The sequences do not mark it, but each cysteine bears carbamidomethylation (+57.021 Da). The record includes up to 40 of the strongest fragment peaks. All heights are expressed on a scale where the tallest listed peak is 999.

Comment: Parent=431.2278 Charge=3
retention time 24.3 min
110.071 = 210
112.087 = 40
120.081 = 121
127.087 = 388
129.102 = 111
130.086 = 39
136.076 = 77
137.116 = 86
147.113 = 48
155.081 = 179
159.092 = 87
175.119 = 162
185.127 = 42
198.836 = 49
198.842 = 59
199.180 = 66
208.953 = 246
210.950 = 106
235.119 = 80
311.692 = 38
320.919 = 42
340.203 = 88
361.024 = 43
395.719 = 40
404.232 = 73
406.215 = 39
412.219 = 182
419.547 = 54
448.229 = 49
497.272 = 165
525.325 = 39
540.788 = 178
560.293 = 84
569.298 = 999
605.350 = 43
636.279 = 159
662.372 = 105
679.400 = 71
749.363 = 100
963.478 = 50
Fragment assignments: 569.30 = y10++, 127.09 = a2, 412.22 = y11+++, 155.08 = b2, 540.79 = y9++, 497.27 = y8++, 175.12 = y1, 662.37 = y6-NH3, 340.20 = y6++, 159.09 = Imm-W, 560.29 = y10-H2O++, 404.23 = y7++, 679.40 = y6, 605.35 = y5-NH3, 112.09 = Imm-R-NH3, 395.72 = y7-NH3++, 525.33 = y4, 311.69 = y5++
Top hit: GPGSWQGPPPRR (99%)
Formula: C57H86N20O15
Precursor error: +2.6 ppm
Matched intensity: 61%
Bond coverage: 9 of 11
Organism: Homo sapiens

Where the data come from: Material from Homo sapiens was analysed. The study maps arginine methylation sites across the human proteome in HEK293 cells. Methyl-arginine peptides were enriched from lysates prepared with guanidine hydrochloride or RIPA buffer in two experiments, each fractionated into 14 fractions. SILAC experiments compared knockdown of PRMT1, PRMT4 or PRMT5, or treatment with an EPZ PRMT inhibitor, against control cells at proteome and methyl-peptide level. The sample: strain: HEK293; material: cells; method: SILAC labelling; fraction: 03. Digestion protease: trypsin. Fragmented using HCD.